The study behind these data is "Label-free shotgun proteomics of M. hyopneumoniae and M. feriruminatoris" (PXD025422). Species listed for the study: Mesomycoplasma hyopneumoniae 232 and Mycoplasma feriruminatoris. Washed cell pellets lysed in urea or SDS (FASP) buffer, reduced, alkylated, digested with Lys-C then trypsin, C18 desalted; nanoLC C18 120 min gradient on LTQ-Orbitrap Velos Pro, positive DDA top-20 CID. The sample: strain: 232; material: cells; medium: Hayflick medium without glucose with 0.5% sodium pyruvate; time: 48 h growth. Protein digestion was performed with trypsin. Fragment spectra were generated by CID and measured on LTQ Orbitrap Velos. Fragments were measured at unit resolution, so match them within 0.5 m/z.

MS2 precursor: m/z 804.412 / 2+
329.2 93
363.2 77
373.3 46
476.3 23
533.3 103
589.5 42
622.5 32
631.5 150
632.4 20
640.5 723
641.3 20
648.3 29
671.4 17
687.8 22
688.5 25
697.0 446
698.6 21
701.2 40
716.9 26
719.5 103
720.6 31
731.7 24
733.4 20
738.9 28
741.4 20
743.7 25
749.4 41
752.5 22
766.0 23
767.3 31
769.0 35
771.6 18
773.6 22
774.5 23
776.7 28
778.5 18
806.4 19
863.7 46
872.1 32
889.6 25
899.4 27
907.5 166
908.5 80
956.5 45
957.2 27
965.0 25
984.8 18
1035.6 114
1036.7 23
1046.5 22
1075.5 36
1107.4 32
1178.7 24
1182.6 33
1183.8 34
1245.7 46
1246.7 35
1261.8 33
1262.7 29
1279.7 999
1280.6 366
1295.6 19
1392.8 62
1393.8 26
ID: SQIPFQTSWGLSTR 99%
Matched intensity: 76%
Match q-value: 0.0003
From protein: Proline--tRNA ligase (proS, Q600Q7)
Residues: 251-264
Taxon: Mesomycoplasma hyopneumoniae
Observed mass: 1606.809 Da
Identified fragments: 329.2 b3 | 363.2 y3 | 476.3 y4 | 533.3 y5 | 631.5 y11-H2O++ | 640.5 y11++ | 697.0 y12++ | 719.5 y6 | 720.6 y6 M+1 | 806.4 y7 | 907.5 y8 | 908.5 y8 M+1 | 1035.6 y9 | 1036.7 y9 M+1 | 1075.5 b9 | 1182.6 y10 | 1245.7 b11 | 1246.7 b11 M+1 | 1279.7 y11 | 1280.6 y11 M+1 | 1392.8 y12 | 1393.8 y12 M+1